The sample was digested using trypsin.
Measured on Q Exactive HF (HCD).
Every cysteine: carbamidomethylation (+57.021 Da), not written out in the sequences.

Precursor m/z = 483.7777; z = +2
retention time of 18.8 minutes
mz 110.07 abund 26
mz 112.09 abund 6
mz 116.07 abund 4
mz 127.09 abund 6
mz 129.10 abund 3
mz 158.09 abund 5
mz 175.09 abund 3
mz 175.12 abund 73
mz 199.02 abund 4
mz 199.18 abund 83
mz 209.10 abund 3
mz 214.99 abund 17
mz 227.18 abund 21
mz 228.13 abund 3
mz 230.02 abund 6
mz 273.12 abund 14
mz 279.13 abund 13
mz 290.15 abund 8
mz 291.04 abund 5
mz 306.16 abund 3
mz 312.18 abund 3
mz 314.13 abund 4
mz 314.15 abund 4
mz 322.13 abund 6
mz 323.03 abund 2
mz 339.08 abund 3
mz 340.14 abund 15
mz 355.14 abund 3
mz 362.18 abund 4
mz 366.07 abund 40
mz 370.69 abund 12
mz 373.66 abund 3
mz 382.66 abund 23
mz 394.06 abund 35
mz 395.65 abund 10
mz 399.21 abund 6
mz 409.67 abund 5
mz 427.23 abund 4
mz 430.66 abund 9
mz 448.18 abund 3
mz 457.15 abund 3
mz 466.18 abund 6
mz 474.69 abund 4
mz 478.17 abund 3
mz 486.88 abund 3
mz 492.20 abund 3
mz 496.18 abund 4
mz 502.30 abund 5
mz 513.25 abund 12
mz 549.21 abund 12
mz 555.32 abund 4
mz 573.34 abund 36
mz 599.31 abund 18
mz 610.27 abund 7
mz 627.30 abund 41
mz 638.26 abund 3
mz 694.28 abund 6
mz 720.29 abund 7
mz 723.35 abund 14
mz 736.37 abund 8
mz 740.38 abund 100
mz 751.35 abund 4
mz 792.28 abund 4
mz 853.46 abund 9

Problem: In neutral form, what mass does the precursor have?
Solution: Result 965.541 Da; calc: (m/z − 1.00728) × 2.

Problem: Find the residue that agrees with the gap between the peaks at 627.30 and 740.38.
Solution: Measured gap 113.08 versus residue mass 113.08: a match to leucine or isoleucine (L/I).

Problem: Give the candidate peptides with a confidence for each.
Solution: LILNNSHR - firm

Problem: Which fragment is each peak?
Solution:
- 110.07: imm(H)
- 112.09: imm(R-NH3)
- 158.09: y1-NH3
- 175.12: y1
- 199.18: a2
- 227.18: b2
- 228.13: int(LN)
- 312.18: y2
- 314.15: y5++
- 362.18: y6-NH3++
- 370.69: y6++
- 399.21: y3
- 427.23: y7++
- 513.25: y4
- 610.27: y5-NH3
- 627.30: y5
- 723.35: y6-NH3
- 740.38: y6
- 853.46: y7

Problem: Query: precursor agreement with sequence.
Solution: Calc. m/z 483.7776, error +0.2 ppm.